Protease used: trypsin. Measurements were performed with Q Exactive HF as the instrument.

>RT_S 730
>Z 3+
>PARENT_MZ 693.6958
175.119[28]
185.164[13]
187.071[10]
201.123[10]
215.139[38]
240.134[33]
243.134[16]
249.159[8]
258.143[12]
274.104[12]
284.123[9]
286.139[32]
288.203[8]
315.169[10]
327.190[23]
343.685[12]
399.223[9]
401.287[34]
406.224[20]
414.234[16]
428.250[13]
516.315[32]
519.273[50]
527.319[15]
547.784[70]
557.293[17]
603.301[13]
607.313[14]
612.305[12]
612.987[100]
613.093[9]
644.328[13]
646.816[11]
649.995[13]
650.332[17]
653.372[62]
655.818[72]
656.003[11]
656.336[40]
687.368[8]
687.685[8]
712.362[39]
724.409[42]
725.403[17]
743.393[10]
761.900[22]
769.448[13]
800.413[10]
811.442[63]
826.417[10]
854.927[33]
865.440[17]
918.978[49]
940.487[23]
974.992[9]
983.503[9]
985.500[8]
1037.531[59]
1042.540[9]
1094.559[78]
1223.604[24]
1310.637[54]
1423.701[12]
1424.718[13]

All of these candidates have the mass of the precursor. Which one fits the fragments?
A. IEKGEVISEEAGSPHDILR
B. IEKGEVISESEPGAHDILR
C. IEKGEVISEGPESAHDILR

The peptide is IEKGEVISEGPESAHDILR (C). b and y ions with a match: 23 for A, 24 for B and 29 for C.

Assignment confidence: very strong, 99%
Ions assigned: y1 (175.119) | y2 (288.203) | y3 (401.287) | y4 (516.315) | y5 (653.372) | y5++ (327.190) | y6 (724.409) | y7 (811.442) | y7++ (406.224) | y8 (940.487) | y9 (1037.531) | y9++ (519.273) | y10 (1094.559) | y10++ (547.784) | y11 (1223.604) | y11++ (612.305) | y12 (1310.637) | y12++ (655.818) | y13++ (712.362) | y14++ (761.900) | y15++ (826.417) | y16++ (854.927) | y17++ (918.978) | y17+++ (612.987) | y18++ (983.503) | y18+++ (656.003) | b2 (243.134) | b4 (428.250) | b5 (557.293) | b7 (769.448) | b10 (1042.540) | y11-H2O++ (603.301) | y12-H2O++ (646.816) | y18-NH3++ (974.992) | a2 (215.139) | precursor-H2O+++ (687.685) | int. GE (187.071) | int. IS (201.123) | int. EK-H2O (240.134) | int. EK (258.143) | int. SEG (274.104) | int. EGP (284.123) | int. GEV (286.139) | int. GEVI (399.223) | int. KGEV (414.234)